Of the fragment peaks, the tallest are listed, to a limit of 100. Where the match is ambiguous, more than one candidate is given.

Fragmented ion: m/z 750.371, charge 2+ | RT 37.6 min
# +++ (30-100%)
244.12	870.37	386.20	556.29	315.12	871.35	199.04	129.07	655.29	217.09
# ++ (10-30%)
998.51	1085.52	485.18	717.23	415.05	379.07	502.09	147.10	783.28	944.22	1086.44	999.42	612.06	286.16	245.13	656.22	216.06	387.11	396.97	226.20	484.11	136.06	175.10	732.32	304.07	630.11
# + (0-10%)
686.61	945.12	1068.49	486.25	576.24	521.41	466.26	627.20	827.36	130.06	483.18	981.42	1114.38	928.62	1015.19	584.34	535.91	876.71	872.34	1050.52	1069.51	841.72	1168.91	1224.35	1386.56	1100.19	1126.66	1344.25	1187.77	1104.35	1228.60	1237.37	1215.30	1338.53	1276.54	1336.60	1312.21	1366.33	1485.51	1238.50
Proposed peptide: (pyro)-QSSESQSQVAVAAPK
ID confidence: 99%
PTMs: cyclisation to pyroglutamate on the N-terminus
Matched intensity: 71%
Peak annotations: y2 (244.12), y9 (870.37), y4 (386.20), y6 (556.29), y3 (315.12), y9 isotope (871.35), b2 (199.04), y1-18 (129.07), y7 (655.29), y10 (998.51), y11 (1085.52), y5 or b5-17 (485.18), b7 (717.23), b4 (415.05), b5 (502.09), y1 (147.10), y8 (783.28), b9 (944.22), y11 isotope (1086.44), y10 isotope (999.42), b6-18 (612.06), b3 (286.16), y7 isotope (656.22), b4-18 (396.97), b5-18 (484.11), b6 (630.11), b9 isotope (945.12), y11-17 (1068.49), y10-17 (981.42), b11 (1114.38), y11-17 isotope (1069.51), a13 (1228.60), b14-17 (1336.60)

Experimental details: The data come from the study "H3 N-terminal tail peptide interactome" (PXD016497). Sample: Xenopus laevis. Conditions of this sample: material: egg extract; extract: biotinylated H3.3 N-terminal tail peptide pull-down, streptavidin beads. The protease here was trypsin. Fragmentation: HCD; instrument: Orbitrap Fusion. Low-resolution MS/MS; allow 0.5 m/z on fragment masses.